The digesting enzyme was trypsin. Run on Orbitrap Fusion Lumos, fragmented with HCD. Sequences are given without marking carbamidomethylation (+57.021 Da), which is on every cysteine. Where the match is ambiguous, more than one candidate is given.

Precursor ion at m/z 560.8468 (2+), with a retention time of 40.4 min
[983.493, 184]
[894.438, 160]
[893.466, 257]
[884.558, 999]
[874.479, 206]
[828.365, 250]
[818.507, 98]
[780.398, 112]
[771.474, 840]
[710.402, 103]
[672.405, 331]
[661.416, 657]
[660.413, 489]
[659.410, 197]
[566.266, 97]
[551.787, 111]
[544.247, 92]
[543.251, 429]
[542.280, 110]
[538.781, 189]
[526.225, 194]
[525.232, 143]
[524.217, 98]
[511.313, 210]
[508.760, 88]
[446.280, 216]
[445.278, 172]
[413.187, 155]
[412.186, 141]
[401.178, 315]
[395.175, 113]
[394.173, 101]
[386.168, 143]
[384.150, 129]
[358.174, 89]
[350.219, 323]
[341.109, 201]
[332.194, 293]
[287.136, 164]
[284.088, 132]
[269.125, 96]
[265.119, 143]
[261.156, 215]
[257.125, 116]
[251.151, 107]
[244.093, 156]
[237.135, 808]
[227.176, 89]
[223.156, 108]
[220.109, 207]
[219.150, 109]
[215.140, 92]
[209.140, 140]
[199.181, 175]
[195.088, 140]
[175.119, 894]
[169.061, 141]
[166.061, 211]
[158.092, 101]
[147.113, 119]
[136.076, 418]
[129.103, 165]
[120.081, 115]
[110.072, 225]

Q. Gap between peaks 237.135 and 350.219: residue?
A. The gap comes to 113.084. The residue that fits is leucine or isoleucine (L/I), residue mass 113.084.

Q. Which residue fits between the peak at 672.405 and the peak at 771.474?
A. Observed difference: 99.069. Matching residue: valine (V). Residue mass: 99.068.

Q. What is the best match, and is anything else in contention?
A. VHIVGEVLVR
Chance of being right: 0.99

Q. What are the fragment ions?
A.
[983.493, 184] [?]
[894.438, 160] [?]
[893.466, 257] [?]
[884.558, 999] [y8]
[874.479, 206] [?]
[828.365, 250] [?]
[818.507, 98] [?]
[780.398, 112] [?]
[771.474, 840] [y7]
[710.402, 103] [?]
[672.405, 331] [y6]
[661.416, 657] [?]
[660.413, 489] [?]
[659.410, 197] [?]
[566.266, 97] [?]
[551.787, 111] [?]
[544.247, 92] [?]
[543.251, 429] [?]
[542.280, 110] [?]
[538.781, 189] [?]
[526.225, 194] [?]
[525.232, 143] [?]
[524.217, 98] [?]
[511.313, 210] [y9++]
[508.760, 88] [?]
[446.280, 216] [?]
[445.278, 172] [?]
[413.187, 155] [?]
[412.186, 141] [?]
[401.178, 315] [?]
[395.175, 113] [?]
[394.173, 101] [?]
[386.168, 143] [?]
[384.150, 129] [?]
[358.174, 89] [?]
[350.219, 323] [b3]
[341.109, 201] [?]
[332.194, 293] [?]
[287.136, 164] [?]
[284.088, 132] [?]
[269.125, 96] [?]
[265.119, 143] [?]
[261.156, 215] [?]
[257.125, 116] [?]
[251.151, 107] [?]
[244.093, 156] [?]
[237.135, 808] [b2]
[227.176, 89] [?]
[223.156, 108] [?]
[220.109, 207] [?]
[219.150, 109] [?]
[215.140, 92] [?]
[209.140, 140] [a2]
[199.181, 175] [?]
[195.088, 140] [?]
[175.119, 894] [y1]
[169.061, 141] [?]
[166.061, 211] [?]
[158.092, 101] [y1-NH3]
[147.113, 119] [?]
[136.076, 418] [?]
[129.103, 165] [?]
[120.081, 115] [?]
[110.072, 225] [imm(H)]